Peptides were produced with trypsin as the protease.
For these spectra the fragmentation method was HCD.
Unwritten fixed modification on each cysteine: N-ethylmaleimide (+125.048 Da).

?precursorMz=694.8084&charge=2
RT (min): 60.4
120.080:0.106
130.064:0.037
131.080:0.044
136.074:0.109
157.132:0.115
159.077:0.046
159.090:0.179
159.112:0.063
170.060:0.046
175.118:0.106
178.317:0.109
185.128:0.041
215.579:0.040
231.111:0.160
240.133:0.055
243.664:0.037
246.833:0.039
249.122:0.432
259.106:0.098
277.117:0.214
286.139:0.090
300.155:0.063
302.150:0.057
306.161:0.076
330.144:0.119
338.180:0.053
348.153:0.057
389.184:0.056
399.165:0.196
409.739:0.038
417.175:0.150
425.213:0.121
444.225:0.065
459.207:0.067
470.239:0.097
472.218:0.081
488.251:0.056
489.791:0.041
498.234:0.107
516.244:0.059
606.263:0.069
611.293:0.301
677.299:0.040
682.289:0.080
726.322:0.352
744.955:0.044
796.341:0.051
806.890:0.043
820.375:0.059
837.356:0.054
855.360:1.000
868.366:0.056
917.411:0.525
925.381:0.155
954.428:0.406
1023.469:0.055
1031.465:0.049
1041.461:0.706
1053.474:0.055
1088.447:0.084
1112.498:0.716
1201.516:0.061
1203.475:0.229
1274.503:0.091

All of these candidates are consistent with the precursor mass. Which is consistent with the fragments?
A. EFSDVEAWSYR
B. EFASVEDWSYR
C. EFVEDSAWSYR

Selected: B, EFASVEDWSYR. In terms of matched b and y ions, the counts are 6 for A, 11 for B and 6 for C.

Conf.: 99%
Annotation: 120.080 = immonium F | 131.080 = int. AS-CO | 136.074 = immonium Y | 159.077 = int. AS | 159.090 = immonium W | 175.118 = y1 | 249.122 = a2 | 259.106 = b2-H2O | 277.117 = b2 | 330.144 = b3-H2O | 338.180 = y2 | 348.153 = b3 | 417.175 = b4-H2O | 425.213 = y3 | 516.244 = b5-H2O | 611.293 = y4 | 726.322 = y5 | 837.356 = y6-H2O | 855.360 = y6 | 954.428 = y7 | 1041.461 = y8 | 1112.498 = y9
Another precursor seems to contribute: VGEWPDVADMNR (2+, m/z 694.82): 286.139 = b3 | 472.218 = b4 | 606.263 = y5 | 917.411 = y8